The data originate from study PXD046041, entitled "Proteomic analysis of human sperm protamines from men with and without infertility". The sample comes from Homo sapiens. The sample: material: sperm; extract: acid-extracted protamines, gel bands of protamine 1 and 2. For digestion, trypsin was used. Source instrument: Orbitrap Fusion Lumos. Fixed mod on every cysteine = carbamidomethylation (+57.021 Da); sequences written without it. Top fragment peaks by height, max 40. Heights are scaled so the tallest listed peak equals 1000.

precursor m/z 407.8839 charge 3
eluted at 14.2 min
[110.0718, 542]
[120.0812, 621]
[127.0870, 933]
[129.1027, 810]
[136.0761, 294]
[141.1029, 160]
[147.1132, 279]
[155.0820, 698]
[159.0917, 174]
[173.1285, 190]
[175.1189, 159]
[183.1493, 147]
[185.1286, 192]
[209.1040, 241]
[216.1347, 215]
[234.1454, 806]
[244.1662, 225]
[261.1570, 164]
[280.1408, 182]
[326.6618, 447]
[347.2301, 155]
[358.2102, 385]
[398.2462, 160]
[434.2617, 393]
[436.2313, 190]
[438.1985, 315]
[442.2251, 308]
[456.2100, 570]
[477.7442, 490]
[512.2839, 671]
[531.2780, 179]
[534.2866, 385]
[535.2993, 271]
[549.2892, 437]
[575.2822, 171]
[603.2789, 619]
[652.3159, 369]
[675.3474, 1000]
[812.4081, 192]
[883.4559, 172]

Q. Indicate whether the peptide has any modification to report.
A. None to report.

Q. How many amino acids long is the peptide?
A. 13 amino acid residues.

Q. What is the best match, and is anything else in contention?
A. GPIAAHYGGPGPK
Chance of being right: 0.99

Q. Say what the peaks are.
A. imm H 110.0718 | a2 127.0870 | y1-H2O 129.1027 | imm Y 136.0761 | y1 147.1132 | b2 155.0820 | IA internal 185.1286 | AH internal 209.1040 | y2 244.1662 | AAH internal 280.1408 | y9^2+ 442.2251 | y10^2+ 477.7442 | y6 512.2839 | y11^2+ 534.2866 | y7 675.3474 | y8 812.4081

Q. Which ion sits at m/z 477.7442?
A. At m/z 477.7442 the ion is y10^2+, which denotes the last 10 residues (AAHYGGPGPK), charge 2+.

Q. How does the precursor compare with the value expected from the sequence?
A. From the calculated m/z, 407.8840, an error of -0.3 ppm follows.

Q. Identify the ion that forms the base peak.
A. m/z 675.3474 is identified as y7, representing the last 7 residues (YGGPGPK), charge 1+.

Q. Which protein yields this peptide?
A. Ciliary microtubule associated protein 1B (CIMAP1B, A8MYP8), residues 17 to 29.